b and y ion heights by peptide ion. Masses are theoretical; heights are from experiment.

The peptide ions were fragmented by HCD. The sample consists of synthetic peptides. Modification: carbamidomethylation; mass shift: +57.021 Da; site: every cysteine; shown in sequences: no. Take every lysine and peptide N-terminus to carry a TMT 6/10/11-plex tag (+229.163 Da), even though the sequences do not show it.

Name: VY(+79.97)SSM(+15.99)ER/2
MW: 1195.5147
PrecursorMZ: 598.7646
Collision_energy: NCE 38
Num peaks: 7
175.12 999 y1
304.16 110 y2
329.24 120 b1
572.27 50 b2
659.30 110 b3
746.33 110 b4
893.37 50 b5

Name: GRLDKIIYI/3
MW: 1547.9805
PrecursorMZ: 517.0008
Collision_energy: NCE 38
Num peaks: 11
132.10 113 y1
222.15 103 b2++
295.17 360 y2
336.21 999 b4++
514.83 124 b5++
571.38 227 b6++
627.92 237 b7++
631.91 124 y8++
671.40 134 b4
709.45 51 b8++
878.59 144 y5

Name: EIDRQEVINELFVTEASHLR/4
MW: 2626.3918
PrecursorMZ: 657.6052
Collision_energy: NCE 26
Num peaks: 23
175.12 62 y1
356.69 31 y6++
407.21 219 y7++
425.26 62 y3
456.75 156 y8++
512.29 156 y4
530.28 94 y9++
550.30 62 b7++
583.33 219 y5
587.32 31 b3
606.84 62 b8++
651.35 31 y11++
663.86 156 b9++
712.37 219 y6
728.39 749 b10++
784.93 999 b11++
813.42 593 y7
818.43 31 b19+++
858.46 843 b12++
908.00 250 b13++
912.49 187 y8
958.52 31 b14++
1059.56 125 y9

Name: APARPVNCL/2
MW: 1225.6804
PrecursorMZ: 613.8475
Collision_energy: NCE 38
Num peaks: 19
132.10 20 y1
292.13 200 y2
301.21 999 b1
313.20 160 b4++
361.73 20 b5++
398.26 30 b2
406.18 90 y3
411.26 40 b6++
463.75 10 y8++
468.28 130 b7++
469.30 150 b3
548.30 70 b8++
602.30 170 y5
625.40 50 b4
758.40 10 y6
821.52 10 b6
829.43 20 y7
926.49 470 y8
935.56 10 b7

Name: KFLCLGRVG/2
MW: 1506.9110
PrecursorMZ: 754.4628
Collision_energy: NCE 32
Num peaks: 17
175.11 40 y2
331.21 30 y3
388.23 110 y4
501.31 110 y5
504.31 240 b4++
560.85 200 b5++
587.43 330 b1
589.36 150 b6++
661.35 130 y6
667.41 999 b7++
734.50 110 b2
774.43 120 y7
847.58 100 b3
921.50 210 y8
1007.61 70 b4
1120.70 30 b5
1177.72 50 b6

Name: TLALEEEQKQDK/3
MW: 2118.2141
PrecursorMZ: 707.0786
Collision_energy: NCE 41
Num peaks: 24
331.22 799 b1
376.28 999 y1
444.30 559 b2
488.81 50 y4++
491.30 230 y2
515.34 759 b3
552.84 80 y5++
617.36 110 y6++
619.36 310 y3
628.42 370 b4
681.89 70 y7++
746.41 30 y8++
750.94 70 b9++
757.47 370 b5
802.95 70 y9++
838.47 90 y10++
872.48 130 b11++
886.51 270 b6
895.01 100 y11++
976.62 60 y4
1015.55 190 b7
1143.61 120 b8
1362.76 60 y7
1491.81 50 y8

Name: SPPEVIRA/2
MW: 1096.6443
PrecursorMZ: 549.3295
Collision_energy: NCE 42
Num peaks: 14
246.16 120 y2
317.20 789 b1
342.71 60 y6++
359.24 60 y3
391.23 70 y7++
414.26 90 b2
458.31 300 y4
504.81 90 b7++
587.35 70 y5
640.35 999 b4
684.40 210 y6
739.42 470 b5
781.46 589 y7
852.50 100 b6